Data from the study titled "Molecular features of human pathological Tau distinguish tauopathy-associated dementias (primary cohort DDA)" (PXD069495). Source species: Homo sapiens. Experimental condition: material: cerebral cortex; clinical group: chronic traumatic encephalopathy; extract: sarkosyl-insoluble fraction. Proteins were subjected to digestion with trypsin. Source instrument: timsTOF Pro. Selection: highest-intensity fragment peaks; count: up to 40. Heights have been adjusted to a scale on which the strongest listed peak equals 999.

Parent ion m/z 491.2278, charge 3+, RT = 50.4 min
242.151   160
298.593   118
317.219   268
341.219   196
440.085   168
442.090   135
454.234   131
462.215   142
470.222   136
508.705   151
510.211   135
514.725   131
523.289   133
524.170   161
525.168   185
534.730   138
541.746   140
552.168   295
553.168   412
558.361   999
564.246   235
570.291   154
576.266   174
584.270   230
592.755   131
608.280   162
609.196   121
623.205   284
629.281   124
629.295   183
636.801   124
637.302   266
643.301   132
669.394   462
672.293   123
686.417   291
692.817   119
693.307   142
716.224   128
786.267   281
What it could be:
1. AQADLAYQLQVAK with an iron(III) ion in place of three protons (+52.911 Da); the site is not settled - 90%
Protein's organism: Homo sapiens
Measured neutral mass: 1470.662 Da
Peak annotations: 558.361 is y5, 669.394 is y6-NH3, 552.168 is b5, 686.417 is y6, 623.205 is b6, 786.267 is b7, 317.219 is y3, 341.219 is int LQV, 524.170 is a5, 592.755 is y10-NH3(2+), 636.801 is y11(2+)